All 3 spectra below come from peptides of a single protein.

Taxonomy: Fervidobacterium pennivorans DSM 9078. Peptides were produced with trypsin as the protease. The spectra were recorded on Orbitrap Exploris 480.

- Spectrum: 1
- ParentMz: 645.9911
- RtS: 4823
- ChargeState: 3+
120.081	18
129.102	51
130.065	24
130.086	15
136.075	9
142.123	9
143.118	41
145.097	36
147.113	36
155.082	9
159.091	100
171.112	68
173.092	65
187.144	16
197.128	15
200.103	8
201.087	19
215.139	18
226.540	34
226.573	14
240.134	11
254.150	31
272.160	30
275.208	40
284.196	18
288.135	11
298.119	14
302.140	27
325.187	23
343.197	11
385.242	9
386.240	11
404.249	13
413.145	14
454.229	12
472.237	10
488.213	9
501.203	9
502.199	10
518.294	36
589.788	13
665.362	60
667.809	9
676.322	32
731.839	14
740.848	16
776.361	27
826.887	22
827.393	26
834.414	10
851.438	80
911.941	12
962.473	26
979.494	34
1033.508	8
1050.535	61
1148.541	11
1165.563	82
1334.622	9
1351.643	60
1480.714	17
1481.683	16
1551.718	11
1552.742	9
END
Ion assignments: y1 (147.113), y2 (275.208), y3 (404.249), y4 (518.294), y5 (665.362), y6 (851.438), y7 (979.494), y8 (1050.535), y9 (1165.563), y10 (1351.643), y10^2+ (676.322), y11^2+ (740.848), y12 (1551.718), y12^2+ (776.361), y13^2+ (826.887), y15^2+ (911.941), b2 (171.112), b3 (284.196), b4 (385.242), y1-H2O (129.102), y1-NH3 (130.086), y3-H2O (386.240), y6-NH3 (834.414), y7-NH3 (962.473), y8-NH3 (1033.508), y9-NH3 (1148.541), y10-NH3 (1334.622), y10-NH3^2+ (667.809), y11-H2O^2+ (731.839), a2 (143.118), TA-CO internal (145.097), TA-H2O internal (155.082), TA internal (173.092), LT-CO internal (187.144), LT-H2O internal (197.128), AQ internal (200.103), AE internal (201.087), LT internal (215.139), GLT-H2O internal (254.150), GLT internal (272.160), GLTA internal (343.197), TAEW internal (488.213), F immonium (120.081), W immonium (159.091), y13^2+ M+1 (827.393)
Match: LGLTAEWDAQWFNEKK (prob. 0.99)

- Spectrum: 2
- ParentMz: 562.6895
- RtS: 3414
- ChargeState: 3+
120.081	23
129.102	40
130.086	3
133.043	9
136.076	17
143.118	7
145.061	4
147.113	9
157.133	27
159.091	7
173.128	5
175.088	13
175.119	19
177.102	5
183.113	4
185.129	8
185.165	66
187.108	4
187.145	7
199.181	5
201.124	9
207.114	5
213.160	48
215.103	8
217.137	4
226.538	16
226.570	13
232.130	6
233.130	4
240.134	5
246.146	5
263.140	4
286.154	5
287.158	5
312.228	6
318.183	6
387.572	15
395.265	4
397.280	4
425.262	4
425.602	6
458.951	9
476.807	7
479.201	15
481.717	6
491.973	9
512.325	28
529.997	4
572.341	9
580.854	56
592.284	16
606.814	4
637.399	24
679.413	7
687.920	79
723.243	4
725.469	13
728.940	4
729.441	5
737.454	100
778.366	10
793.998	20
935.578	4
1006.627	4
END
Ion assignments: y1 (175.119), y7 (725.469), y9^2+ (476.807), y10^2+ (512.325), y11^2+ (580.854), y12^2+ (637.399), y13^2+ (687.920), y13^3+ (458.951), y14^2+ (737.454), y14^3+ (491.973), y15^2+ (793.998), b2 (213.160), b3 (312.228), y9-NH3 (935.578), y11-NH3^2+ (572.341), y13-NH3^2+ (679.413), y14-NH3^2+ (728.940), b4-H2O (395.265), a2 (185.165), VT-CO internal (173.128), VT-H2O internal (183.113), VT internal (201.124), GILI internal (397.280), y14-NH3^2+ M+1 (729.441)
Match: VLVTIHAARPGILIGR (prob. 0.99)

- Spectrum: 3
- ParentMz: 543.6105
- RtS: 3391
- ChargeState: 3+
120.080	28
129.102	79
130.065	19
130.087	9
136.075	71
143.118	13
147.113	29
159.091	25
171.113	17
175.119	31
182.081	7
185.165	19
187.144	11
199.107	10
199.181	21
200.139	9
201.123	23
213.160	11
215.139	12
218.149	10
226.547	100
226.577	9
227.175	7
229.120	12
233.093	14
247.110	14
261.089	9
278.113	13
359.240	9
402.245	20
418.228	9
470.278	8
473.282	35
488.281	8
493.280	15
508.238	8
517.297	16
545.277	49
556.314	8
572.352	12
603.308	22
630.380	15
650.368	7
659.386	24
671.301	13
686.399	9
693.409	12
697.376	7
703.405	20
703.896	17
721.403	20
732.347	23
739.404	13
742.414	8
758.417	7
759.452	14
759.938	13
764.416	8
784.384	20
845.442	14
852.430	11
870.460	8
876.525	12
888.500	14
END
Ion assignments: y1 (175.119), y3 (359.240), y4 (488.281), y5 (603.308), y6 (732.347), b4 (508.238), b5 (671.301), b6 (784.384), Y immonium (136.075)
Match: KYSEYLLEDEAIR (prob. 0.99)

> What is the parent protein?
Small ribosomal subunit protein uS3 (rpsC, H9UD91).

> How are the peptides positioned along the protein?
LGLTAEWDAQWFNEKK (12-27), KYSEYLLEDEAIR (27-39), VLVTIHAARPGILIGR (64-79).

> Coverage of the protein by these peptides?
44/209 residues (21%).